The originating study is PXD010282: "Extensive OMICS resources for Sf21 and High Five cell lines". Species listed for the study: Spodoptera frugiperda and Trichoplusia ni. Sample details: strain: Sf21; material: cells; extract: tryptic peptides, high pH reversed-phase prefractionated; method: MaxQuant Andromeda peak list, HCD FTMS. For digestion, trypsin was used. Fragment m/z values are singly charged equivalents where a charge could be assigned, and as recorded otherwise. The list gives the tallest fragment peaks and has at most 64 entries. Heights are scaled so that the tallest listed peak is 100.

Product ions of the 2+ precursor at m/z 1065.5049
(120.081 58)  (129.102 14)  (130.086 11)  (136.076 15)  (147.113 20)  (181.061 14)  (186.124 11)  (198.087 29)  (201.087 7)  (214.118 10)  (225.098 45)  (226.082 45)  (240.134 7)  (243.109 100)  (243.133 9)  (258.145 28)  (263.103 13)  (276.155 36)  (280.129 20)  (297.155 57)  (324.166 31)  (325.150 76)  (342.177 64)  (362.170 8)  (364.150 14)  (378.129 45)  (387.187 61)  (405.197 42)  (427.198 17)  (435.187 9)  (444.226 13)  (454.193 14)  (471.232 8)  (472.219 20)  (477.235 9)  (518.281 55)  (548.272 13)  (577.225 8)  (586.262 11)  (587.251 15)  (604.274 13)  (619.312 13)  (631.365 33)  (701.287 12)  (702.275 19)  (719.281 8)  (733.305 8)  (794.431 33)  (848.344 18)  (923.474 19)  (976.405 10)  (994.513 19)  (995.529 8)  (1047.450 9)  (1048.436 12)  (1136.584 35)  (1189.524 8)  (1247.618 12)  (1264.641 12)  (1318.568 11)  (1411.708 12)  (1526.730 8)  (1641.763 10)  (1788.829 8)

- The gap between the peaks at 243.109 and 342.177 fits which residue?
  The two peaks differ by 99.068; this matches valine (V), residue mass 99.068.

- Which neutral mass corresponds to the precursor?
  2128.995 Da. Working: subtract the proton mass 1.00728 from the m/z, then multiply by 2.

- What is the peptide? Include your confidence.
  1. QNVFDDFQAAAEYLIEEK 99%

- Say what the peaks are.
  imm(F) at 120.08, y1-H2O at 129.10, y1-NH3 at 130.09, imm(Y) at 136.08, y1 at 147.11, int(NV-CO) at 186.12, int(AE) at 201.09, int(NV) at 214.12, b2-H2O at 225.10, b2-NH3 at 226.08, b2 at 243.11, int(IE) at 243.13, y2-H2O at 258.15, int(FD) at 263.10, y2 at 276.16, b3-H2O at 324.17, b3-NH3 at 325.15, b3 at 342.18, int(VFD) at 362.17, int(AEY) at 364.15, int(FDD) at 378.13, y3-H2O at 387.19, y3 at 405.20, int(AAEY) at 435.19, b4-H2O at 471.23, b4-NH3 at 472.22, int(AEYL) at 477.24, y4 at 518.28, b5-H2O at 586.26, b5-NH3 at 587.25, b5 at 604.27, y5 at 631.37, b6-H2O at 701.29, b6-NH3 at 702.28, y6 at 794.43, y7 at 923.47, y8 at 994.51, y8 isotope at 995.53, b9-H2O at 1047.45, b9-NH3 at 1048.44, y10 at 1136.58, b11-H2O at 1189.52, y11-NH3 at 1247.62, y11 at 1264.64, b12-H2O at 1318.57, y12 at 1411.71, y13 at 1526.73, y14 at 1641.76, y15 at 1788.83

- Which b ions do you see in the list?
  b2, b3 and b5.

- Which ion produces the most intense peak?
  Identity of m/z 243.109: b2 - the first 2 residues (QN), charge 1+.